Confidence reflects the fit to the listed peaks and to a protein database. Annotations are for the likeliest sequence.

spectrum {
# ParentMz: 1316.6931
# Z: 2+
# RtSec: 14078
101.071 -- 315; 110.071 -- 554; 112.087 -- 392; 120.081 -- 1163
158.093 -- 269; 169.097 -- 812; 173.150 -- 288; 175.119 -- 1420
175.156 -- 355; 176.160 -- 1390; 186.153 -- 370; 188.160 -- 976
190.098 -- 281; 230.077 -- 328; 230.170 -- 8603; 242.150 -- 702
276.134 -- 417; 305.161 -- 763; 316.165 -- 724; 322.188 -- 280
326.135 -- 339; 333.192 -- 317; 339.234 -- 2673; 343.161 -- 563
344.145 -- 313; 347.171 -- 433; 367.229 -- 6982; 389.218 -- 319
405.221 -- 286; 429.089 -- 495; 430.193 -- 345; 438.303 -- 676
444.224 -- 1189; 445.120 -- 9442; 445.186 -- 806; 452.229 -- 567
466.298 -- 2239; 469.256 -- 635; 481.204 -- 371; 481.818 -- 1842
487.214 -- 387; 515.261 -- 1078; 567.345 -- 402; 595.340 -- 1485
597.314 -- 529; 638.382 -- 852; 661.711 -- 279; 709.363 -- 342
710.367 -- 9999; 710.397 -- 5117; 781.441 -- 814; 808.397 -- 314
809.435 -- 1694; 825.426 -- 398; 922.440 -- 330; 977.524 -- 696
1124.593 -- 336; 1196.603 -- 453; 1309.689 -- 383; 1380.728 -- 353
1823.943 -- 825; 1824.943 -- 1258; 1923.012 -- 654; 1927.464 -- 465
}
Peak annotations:
  101.07 Imm-Q
  110.07 Imm-H
  112.09 Imm-R-17
  120.08 Imm-F
  158.09 y1-17
  169.10 internal PA
  175.12 y1
  230.08 internal ND
  230.17 whole tag
  242.15 internal LQ
  276.13 internal FQ
  305.16 y2-17
  316.17 internal PAF
  322.19 y2
  326.14 internal VED-18
  339.23 a1
  343.16 internal LND
  344.15 internal VED
  347.17 internal AFQ
  367.23 b1
  389.22 internal LQF
  430.19 internal SLND
  438.30 a2
  444.22 internal PAFQ
  452.23 y3-17
  466.30 b2
  469.26 y3
  515.26 internal PAFQA
  567.35 a3
  595.34 b3
  597.31 y4
  710.37 b4
  710.40 y5
  781.44 a5
  808.40 y6-17
  809.44 b5
  825.43 y6
  922.44 y7-17
  977.52 b7
  1124.59 b8
  1196.60 y10
  1309.69 y11
  1380.73 y12
  1823.94 y16
  1824.94 y16 iso1
First choice: [+229.1629]-HVEDVPAFQALGSLNDLQFFR, near certain, 99%
Mods: a TMT 6/10/11-plex tag on the N-terminus | Monoisotopic mass: 2631.3648 Da | Matched intensity: 75% | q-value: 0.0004 | Organism: Homo sapiens

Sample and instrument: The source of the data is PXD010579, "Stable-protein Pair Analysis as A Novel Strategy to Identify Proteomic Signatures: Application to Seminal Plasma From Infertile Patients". The sample derives from Homo sapiens. Conditions of this sample: material: seminal plasma. Proteins were subjected to digestion with trypsin. Spectra from LTQ Orbitrap Velos, fragmentation method HCD.